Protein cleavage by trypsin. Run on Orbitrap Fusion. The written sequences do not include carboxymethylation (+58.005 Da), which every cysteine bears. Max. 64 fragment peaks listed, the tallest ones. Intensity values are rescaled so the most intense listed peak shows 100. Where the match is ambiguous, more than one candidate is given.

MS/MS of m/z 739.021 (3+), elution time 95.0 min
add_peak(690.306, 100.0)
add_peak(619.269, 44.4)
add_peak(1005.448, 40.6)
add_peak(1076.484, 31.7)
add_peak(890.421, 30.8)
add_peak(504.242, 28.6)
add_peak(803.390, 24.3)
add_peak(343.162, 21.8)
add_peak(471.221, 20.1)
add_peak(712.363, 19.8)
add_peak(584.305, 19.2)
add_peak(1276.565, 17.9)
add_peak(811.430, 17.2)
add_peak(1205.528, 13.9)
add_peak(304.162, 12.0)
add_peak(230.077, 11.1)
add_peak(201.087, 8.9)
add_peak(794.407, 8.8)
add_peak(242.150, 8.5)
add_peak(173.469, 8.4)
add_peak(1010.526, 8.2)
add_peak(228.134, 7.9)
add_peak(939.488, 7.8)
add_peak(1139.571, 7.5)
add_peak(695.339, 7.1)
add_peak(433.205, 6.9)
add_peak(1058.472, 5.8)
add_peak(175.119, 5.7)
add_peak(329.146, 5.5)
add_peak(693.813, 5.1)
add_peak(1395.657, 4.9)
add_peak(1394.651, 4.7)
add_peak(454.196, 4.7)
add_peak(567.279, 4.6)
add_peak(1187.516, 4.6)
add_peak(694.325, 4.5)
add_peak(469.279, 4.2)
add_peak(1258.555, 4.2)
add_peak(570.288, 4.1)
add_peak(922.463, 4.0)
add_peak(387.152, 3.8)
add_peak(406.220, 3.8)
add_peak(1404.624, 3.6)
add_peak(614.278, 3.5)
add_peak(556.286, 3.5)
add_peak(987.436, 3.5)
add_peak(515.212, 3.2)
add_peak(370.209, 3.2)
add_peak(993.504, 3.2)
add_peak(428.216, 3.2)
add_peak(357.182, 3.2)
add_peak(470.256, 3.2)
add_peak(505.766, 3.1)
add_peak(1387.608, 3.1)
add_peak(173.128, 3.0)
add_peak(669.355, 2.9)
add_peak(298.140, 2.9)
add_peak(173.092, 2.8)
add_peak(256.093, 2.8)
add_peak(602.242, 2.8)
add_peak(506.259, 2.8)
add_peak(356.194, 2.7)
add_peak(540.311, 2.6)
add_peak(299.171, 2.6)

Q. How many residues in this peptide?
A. Residue count: 20.

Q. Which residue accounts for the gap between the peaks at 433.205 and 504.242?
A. The two peaks differ by 71.037; this matches alanine (A), residue mass 71.037.

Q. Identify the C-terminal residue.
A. R (arginine).

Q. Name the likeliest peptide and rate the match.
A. NDLQLQVQAEADSLADAEER (0.99)

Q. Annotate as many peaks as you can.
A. 173.092 = int. AE-28, 175.119 = y1, 201.087 = int. AE, 228.134 = int. QV, 230.077 = b2, 242.150 = int. LQ, 299.171 = int. VQA, 304.162 = y2, 329.146 = int. QAE, 343.162 = b3, 356.194 = int. QVQ, 370.209 = int. QLQ, 387.152 = int. AEAD, 428.216 = int. VQAE, 433.205 = y3, 454.196 = b4-17, 469.279 = int. QLQV, 471.221 = b4, 504.242 = y4, 567.279 = b5-17, 584.305 = b5, 602.242 = y5-17, 619.269 = y5, 690.306 = y6, 693.813 = y13-18^2, 695.339 = b6-17, 712.363 = b6, 794.407 = b7-17, 803.390 = y7, 811.430 = b7, 890.421 = y8, 922.463 = b8-17, 939.488 = b8, 987.436 = y9-18, 1005.448 = y9, 1010.526 = b9, 1058.472 = y10-18, 1076.484 = y10, 1139.571 = b10, 1187.516 = y11-18, 1205.528 = y11, 1258.555 = y12-18, 1276.565 = y12, 1387.608 = y13-17, 1394.651 = b13-18, 1395.657 = b13-18+i, 1404.624 = y13

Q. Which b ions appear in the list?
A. b2, b3, b4, b5, b6, b7, b8, b9 and b10.

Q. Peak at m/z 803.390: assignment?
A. The peak at m/z 803.390 is the ion y7, which here means the last 7 residues (LADAEER), charge 1+.

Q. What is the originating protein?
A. Myosin-1 (MYH1, Q9TV61), residues 889 to 908 (not unique: other genes encoding it, 4).